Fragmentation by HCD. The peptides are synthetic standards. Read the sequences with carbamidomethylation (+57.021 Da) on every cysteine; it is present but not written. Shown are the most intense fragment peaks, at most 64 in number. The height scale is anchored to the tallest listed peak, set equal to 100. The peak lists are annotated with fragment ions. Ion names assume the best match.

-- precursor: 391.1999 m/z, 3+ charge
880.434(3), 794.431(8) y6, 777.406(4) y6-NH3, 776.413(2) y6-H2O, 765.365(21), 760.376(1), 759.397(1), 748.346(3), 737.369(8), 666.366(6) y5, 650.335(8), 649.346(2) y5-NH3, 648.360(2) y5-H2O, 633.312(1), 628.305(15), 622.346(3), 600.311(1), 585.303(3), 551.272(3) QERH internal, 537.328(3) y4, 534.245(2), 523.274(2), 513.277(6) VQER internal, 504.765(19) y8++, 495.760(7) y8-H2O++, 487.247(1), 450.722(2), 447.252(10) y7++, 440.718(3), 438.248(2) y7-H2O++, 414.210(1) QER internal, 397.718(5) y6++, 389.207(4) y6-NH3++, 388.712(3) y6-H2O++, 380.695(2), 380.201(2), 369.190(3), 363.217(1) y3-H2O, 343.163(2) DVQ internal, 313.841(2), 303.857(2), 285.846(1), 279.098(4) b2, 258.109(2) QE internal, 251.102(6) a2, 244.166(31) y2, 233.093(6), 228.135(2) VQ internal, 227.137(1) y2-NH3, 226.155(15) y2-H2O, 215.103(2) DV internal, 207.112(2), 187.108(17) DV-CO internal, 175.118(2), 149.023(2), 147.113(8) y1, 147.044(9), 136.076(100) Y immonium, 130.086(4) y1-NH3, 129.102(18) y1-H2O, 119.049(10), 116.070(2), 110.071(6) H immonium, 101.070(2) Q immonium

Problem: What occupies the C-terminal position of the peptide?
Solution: K, lysine.

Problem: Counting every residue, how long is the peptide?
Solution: Number of residues: 9.

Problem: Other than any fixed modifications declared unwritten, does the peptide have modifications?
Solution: The answer is no.

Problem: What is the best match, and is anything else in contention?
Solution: YDVQERHPK (high, 99%)

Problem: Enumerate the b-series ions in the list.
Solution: b2.

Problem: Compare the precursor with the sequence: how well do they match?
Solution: Calculated m/z: 391.2000; error: -0.3 ppm.